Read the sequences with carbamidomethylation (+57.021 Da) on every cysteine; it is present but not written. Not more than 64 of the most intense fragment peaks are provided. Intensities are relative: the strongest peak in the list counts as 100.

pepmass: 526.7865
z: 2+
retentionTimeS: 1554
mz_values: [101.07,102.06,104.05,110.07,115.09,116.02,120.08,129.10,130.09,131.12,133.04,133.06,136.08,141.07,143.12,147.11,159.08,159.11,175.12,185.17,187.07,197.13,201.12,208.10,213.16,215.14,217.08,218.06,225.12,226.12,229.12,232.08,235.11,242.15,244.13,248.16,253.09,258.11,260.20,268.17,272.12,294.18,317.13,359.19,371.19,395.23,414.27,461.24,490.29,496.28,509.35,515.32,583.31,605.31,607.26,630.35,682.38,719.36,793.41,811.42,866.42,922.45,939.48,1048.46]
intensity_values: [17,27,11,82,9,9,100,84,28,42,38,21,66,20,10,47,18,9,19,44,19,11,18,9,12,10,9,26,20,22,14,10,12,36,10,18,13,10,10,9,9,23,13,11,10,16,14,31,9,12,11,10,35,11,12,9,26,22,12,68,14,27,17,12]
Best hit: IQEVSTTFK
Probability: 99%
Mods: none
Elemental formula: C47H77N11O16
Precursor error: +3.3 ppm
Bonds covered: 8 of 8
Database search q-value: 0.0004
From protein: Uncharacterized protein LOC116292502 (LOC116292502, A0A6P8HH17)
Neutral mass: 1051.558 Da
Order not fixed by the main ion series: none
Ion assignments:
  120.08 imm. F
  129.10 y1-H2O
  811.42 y7
  147.11 y1
  242.15 b2
  583.31 y5
  461.24 y8-H2O++
  130.09 y1-NH3
  922.45 y8-NH3
  102.06 imm. E
  682.38 y6
  294.18 y2
  225.12 b2-NH3
  101.07 imm. Q
  939.48 y8
  395.23 y3
  496.28 y4
  793.41 y7-H2O
  371.19 b3

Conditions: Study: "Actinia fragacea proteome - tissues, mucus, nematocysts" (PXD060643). The biological source of the sample is Actinia fragacea. Sample conditions: extract: SDT buffer protein extract, trypsin digest. Digestion: trypsin. Recorded with HCD fragmentation (instrument: Q Exactive HF).